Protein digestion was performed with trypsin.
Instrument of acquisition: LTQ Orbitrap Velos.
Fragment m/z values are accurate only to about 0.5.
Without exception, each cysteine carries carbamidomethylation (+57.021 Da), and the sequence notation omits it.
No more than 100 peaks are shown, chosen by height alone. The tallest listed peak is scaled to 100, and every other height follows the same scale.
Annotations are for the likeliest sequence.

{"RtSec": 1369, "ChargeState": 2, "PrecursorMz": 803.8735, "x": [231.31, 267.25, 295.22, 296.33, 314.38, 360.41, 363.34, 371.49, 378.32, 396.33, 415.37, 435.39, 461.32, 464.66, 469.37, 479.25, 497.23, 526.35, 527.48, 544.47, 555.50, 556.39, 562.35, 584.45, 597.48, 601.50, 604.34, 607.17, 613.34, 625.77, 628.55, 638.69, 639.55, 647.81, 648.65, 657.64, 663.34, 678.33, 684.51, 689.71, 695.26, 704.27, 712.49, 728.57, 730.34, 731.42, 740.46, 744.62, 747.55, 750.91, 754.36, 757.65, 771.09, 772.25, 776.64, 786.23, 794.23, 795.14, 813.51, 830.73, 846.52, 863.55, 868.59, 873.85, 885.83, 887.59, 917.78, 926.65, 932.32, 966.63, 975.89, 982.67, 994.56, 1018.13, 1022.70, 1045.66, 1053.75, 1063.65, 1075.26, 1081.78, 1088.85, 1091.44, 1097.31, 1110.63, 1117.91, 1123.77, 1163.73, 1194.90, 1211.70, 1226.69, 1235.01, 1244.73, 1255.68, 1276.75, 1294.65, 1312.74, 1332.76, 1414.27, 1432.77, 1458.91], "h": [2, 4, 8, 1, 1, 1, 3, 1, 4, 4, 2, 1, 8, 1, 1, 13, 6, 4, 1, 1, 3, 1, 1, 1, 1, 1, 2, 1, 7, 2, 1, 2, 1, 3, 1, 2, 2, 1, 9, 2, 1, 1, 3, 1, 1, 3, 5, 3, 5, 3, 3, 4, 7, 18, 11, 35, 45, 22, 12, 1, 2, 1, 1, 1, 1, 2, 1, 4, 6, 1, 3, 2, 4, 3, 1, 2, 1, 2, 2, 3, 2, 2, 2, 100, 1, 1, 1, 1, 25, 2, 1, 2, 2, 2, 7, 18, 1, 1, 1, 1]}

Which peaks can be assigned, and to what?
y3 +STR (363.34); y4 +Y (526.35); y5 +S (613.34); y6 +A (684.51); y7 +E (813.51); y8 +L (926.65); y10 +PS (1110.63); y11 +T (1211.70); y12 +T (1312.74); b2 +M(ox)F (295.22); b3 +T (396.33); b4 +T (497.23); b9 (994.56); b10 +S (1081.78); b11 +Y (1244.73); y12-H2O (1294.65); b3-H2O (378.32); b4-H2O (479.25); b11-H2O (1226.69); a2 (267.25); y4 13C (527.48)

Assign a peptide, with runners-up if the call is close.
M(ox)FTTPSLEASYSTR
Reliability: 99%

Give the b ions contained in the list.
b2, b3, b4, b9, b10 and b11.

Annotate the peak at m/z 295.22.
At m/z 295.22: b2, corresponding to the first 2 residues (MF), charge 1+.

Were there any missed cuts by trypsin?
Count: 0.